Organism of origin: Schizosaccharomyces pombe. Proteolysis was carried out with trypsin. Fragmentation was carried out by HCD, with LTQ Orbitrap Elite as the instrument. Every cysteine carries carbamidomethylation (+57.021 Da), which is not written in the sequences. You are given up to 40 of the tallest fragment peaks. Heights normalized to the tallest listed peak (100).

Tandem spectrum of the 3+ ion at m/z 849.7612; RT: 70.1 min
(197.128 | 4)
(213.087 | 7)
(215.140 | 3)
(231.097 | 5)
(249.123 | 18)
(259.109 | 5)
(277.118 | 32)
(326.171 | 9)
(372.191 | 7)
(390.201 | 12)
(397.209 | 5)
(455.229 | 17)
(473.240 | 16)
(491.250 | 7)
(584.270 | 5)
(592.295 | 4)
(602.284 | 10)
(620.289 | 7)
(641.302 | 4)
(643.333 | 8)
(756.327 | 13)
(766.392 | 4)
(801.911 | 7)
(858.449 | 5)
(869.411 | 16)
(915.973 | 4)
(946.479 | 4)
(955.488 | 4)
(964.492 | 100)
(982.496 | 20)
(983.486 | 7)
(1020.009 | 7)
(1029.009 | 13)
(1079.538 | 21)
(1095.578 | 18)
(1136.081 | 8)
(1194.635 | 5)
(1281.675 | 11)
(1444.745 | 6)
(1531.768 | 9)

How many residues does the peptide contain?
22 residues.

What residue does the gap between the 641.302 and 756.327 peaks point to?
They sit 115.025 apart, and that matches aspartate (D) (residue mass 115.027).

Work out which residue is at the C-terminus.
Arginine, symbol R.

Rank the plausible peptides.
EFLTEPDLASYSVIIIDEAHER
ID confidence: confident, 99%
Competing matches: -

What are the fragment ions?
641.302 y5, 756.327 y6 +D, 869.411 y7 +I, 982.496 y8 +I, 1095.578 y9 +I, 1281.675 y11 +SV, 1444.745 y12 +Y, 1531.768 y13 +S, 766.392 y13^2, 801.911 y14^2 +A, 858.449 y15^2 +L, 915.973 y16^2 +D, 964.492 y17^2 +P, 1029.009 y18^2 +E, 1079.538 y19^2 +T, 1136.081 y20^2 +L, 277.118 b2 +EF, 390.201 b3 +L, 491.250 b4 +T, 620.289 b5 +E, 955.488 y17-H2O^2, 1020.009 y18-H2O^2, 259.109 b2-H2O, 372.191 b3-H2O, 473.240 b4-H2O, 602.284 b5-H2O, 249.123 a2, 592.295 a5, 197.128 internal-LT-H2O, 213.087 internal-PD, 215.140 internal-LT, 231.097 internal-TE, 326.171 internal-PDL, 397.209 internal-PDLA

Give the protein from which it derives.
Pre-mRNA-splicing factor ATP-dependent RNA helicase-like protein cdc28 (cdc28, Q10752), residues 523 to 544.